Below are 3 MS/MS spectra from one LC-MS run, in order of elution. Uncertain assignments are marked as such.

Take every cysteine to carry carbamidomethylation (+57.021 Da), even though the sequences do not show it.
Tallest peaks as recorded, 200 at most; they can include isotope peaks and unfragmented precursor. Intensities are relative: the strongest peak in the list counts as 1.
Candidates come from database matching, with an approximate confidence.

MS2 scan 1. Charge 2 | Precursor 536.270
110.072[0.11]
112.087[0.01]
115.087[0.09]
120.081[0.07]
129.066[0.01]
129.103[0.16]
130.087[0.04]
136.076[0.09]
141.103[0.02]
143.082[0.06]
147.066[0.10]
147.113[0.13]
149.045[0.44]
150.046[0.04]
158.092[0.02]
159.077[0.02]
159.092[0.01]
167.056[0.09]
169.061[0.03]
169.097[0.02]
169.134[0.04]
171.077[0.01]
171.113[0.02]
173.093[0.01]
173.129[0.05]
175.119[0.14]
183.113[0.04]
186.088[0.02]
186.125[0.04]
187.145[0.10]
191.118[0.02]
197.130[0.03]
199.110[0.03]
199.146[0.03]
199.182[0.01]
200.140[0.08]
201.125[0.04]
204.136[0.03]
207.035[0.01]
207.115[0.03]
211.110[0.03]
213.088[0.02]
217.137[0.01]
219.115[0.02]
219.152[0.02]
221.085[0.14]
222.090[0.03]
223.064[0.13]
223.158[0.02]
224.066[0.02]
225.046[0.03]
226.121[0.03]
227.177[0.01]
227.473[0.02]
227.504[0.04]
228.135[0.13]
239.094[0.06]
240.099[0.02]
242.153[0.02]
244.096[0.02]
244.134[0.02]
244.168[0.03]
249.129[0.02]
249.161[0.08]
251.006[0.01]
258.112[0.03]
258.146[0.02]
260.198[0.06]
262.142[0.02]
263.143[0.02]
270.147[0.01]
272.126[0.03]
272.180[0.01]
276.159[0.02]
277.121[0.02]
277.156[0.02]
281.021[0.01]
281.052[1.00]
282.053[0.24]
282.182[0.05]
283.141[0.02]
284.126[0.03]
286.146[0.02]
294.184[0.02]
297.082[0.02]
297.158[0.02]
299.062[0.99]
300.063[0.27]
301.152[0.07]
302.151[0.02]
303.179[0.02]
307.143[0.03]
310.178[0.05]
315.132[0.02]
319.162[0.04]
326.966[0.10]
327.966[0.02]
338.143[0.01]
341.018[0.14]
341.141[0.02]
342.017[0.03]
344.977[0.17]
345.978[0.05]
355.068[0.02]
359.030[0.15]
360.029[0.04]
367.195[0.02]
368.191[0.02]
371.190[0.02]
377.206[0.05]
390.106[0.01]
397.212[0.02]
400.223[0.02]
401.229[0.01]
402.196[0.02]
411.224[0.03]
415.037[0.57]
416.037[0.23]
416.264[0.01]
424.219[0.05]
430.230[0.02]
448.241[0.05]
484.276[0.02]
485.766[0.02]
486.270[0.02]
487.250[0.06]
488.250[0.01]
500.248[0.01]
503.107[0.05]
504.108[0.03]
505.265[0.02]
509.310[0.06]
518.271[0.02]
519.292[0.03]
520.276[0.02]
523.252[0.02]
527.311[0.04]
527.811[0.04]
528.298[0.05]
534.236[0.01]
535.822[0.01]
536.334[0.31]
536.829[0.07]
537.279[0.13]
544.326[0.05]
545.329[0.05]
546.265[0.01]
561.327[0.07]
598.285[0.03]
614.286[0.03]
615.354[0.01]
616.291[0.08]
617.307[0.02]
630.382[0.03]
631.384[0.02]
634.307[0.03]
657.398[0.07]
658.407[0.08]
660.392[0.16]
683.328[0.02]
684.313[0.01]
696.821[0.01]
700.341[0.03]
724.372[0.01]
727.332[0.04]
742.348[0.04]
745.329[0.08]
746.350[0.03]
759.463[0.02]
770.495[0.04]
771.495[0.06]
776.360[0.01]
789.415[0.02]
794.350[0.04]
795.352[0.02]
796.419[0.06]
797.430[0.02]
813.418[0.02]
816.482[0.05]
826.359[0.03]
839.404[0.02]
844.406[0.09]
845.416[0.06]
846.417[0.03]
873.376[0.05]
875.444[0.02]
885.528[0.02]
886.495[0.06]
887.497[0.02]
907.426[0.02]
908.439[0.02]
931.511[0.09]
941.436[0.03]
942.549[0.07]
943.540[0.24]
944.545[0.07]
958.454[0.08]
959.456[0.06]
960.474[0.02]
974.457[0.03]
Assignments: none made
Hits: no peptide assigned

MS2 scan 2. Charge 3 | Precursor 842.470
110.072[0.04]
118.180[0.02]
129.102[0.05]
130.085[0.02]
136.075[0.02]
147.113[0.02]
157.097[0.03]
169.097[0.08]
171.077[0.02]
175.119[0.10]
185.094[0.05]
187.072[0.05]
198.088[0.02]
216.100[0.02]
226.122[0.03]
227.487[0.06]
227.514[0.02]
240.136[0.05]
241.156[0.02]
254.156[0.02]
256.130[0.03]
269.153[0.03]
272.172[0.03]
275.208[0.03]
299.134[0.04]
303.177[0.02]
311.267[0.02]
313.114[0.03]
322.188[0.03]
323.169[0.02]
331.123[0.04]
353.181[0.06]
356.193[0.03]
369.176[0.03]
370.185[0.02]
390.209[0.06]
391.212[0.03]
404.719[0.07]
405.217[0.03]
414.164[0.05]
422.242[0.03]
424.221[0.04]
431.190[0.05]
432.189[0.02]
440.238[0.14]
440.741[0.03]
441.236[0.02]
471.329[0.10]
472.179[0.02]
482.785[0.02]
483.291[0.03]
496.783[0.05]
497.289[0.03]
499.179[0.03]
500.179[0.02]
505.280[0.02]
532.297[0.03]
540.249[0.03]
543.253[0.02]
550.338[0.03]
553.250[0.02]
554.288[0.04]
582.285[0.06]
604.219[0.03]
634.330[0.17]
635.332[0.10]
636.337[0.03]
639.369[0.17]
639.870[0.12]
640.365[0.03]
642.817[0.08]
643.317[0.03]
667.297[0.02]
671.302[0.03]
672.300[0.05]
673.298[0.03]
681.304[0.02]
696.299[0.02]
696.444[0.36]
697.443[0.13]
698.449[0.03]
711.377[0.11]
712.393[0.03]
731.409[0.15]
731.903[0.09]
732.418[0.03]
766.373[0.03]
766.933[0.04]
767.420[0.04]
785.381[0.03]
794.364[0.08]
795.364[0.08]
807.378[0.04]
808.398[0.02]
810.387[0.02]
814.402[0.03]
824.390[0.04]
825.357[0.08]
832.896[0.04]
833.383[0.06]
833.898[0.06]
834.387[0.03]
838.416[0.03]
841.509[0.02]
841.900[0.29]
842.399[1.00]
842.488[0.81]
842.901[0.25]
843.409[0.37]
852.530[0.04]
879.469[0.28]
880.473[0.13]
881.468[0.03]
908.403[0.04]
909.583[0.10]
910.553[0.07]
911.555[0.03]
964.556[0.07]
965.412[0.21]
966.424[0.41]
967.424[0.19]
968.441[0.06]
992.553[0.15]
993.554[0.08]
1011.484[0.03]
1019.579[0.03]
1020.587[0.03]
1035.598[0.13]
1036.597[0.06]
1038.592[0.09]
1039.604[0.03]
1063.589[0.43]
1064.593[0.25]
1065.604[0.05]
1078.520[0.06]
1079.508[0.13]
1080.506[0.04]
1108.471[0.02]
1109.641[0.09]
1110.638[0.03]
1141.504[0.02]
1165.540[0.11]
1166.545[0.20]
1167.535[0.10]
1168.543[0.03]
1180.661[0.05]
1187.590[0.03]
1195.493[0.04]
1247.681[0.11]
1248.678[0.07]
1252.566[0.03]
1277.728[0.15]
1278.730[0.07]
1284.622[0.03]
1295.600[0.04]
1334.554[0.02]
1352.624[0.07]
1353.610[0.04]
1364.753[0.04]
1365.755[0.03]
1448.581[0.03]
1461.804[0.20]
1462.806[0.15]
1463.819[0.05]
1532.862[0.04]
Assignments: y1 = 147.113, y2 = 275.208, y4 = 471.329, y7 = 696.444, y9 = 852.530, y11 = 1038.592, y12 = 1109.641, y13 = 1180.661, y14 = 1277.728, y14(2+) = 639.369, y15 = 1364.753, y16 = 1461.804, y16(2+) = 731.409, y17 = 1532.862, y17(2+) = 766.933, b7 = 711.377, b7(2+) = 356.193, b8(2+) = 404.719, b9 = 879.469, b9(2+) = 440.238, b10 = 992.553, b10(2+) = 496.783, b11 = 1063.589, b11(2+) = 532.297, b13 = 1247.681, y1-18 = 129.102, y1-17 = 130.085, y11-18 = 1020.587, a10 = 964.556, a11 = 1035.598, int(GV) = 157.097, int(AP) = 169.097, int(PS) = 185.094, int(EG) = 187.072, int(APA) = 240.136, int(SAP) = 256.130, int(PGAP) = 323.169, int(APSP) = 353.181, int(PAAE) = 369.176, int(PGAPV) = 422.242, int(PSPAA) = 424.221, int(PGAPVK) = 550.338, b8(2+) isotope = 405.217, b9(2+) isotope = 440.741, b10(2+) isotope = 497.289, y14(2+) isotope = 639.870, y7 isotope = 697.443, y7 2nd isotope = 698.449, b9 isotope = 880.473, b10 isotope = 993.554, a11 isotope = 1036.597, y11 isotope = 1039.604, b11 isotope = 1064.593, b11 2nd isotope = 1065.604, y12 isotope = 1110.638, b13 isotope = 1248.678, y14 isotope = 1278.730, y15 isotope = 1365.755, y16 isotope = 1462.806, y16 2nd isotope = 1463.819
Hits:
#1 TPRPTSAPAIAPSPAAEGGVPGAPVKK isolated at M+1 [99%]
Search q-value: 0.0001 | Source protein: Protein 4.1 (EPB41, Q9N179)

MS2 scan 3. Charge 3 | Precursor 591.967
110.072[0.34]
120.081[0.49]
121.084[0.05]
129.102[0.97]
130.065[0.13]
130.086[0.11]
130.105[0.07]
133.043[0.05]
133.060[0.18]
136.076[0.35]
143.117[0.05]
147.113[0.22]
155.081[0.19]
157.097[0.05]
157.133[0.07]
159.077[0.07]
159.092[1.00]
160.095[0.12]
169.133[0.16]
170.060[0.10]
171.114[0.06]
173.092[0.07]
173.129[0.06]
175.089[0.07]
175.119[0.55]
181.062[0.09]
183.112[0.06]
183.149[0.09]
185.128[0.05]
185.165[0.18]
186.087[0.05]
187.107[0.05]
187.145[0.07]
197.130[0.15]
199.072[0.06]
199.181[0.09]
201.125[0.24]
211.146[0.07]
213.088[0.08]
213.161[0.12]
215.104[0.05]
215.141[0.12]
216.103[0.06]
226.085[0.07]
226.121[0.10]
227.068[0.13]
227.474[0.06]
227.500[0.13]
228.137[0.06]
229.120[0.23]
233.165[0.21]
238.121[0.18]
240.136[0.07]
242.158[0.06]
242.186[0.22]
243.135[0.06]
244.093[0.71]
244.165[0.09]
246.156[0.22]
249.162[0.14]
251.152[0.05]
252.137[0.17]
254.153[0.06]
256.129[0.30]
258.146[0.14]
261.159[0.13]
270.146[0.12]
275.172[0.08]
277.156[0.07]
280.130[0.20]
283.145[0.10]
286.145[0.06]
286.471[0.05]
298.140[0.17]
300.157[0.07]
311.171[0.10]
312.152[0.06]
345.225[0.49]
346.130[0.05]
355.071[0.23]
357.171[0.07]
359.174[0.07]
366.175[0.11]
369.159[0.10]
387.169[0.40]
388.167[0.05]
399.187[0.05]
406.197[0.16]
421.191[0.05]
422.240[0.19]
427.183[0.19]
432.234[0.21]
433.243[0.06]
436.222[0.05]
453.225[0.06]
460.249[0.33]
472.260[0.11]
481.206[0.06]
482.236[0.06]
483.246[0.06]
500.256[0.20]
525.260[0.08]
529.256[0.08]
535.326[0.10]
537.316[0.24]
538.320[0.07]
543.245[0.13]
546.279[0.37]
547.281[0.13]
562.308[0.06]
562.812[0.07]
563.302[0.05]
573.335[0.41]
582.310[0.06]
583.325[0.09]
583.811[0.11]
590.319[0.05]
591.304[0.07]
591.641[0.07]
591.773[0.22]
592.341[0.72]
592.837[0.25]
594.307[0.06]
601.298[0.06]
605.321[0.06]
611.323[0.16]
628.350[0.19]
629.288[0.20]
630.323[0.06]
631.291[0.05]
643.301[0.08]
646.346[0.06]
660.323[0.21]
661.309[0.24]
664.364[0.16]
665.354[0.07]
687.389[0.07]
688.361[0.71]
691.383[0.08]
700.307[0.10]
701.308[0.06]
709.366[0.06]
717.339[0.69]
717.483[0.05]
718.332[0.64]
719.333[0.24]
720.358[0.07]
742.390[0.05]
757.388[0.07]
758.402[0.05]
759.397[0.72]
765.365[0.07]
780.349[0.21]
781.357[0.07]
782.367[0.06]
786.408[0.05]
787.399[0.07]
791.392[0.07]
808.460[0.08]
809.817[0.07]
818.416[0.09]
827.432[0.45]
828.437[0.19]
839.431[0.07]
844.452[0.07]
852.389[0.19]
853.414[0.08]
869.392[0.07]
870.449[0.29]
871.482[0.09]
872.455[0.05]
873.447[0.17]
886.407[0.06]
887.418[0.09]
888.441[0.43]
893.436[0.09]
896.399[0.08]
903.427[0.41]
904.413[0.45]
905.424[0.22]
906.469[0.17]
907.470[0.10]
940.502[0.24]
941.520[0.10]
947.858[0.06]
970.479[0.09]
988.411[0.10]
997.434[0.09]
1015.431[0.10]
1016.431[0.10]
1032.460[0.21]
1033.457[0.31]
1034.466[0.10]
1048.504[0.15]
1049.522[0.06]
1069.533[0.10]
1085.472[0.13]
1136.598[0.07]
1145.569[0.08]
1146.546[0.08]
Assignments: y1 = 175.119, y2 = 246.156, y3 = 432.234, y4 = 546.279, y5 = 661.309, y6 = 718.332, y7 = 904.413, y8 = 1033.457, y9 = 1146.546, b2 = 242.186, b5(2+) = 249.162, b6 = 628.350, y4-17 = 529.256, y8-18 = 1015.431, b6-17 = 611.323, b14-18(2+) = 791.392, int(PGT-18) = 238.121, int(PGT) = 256.129, int(PGTM) = 387.169, int(PGTMI) = 500.256, imm(W) = 159.092, imm(W) isotope = 160.095, y4 isotope = 547.281, y6 isotope = 719.333, y7 isotope = 905.424, y8-18 isotope = 1016.431, y8 isotope = 1034.466
Hits:
#1 LKPGTMIEWGN(deam)NWAR [90%]
#2 LKPGTMIEWGNNWAR isolated at M+1 [5%]
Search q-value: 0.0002 | Source protein: Nipsnap homolog 1 (NIPSNAP1, A0A3Q1N363)

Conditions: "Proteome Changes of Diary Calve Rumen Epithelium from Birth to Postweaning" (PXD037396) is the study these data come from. Source species: Bos taurus. The study follows how the rumen epithelium of dairy calves changes in protein make-up from birth to after weaning. Male Holstein calves were sampled at day 0, 30, 60 and 90 of age, five per age. Their rumen epithelium was profiled by label-free shotgun proteomics. The sample: strain: Holstein; material: rumen epithelium. Protein cleavage by trypsin. Data were collected with HCD fragmentation on Q Exactive HF.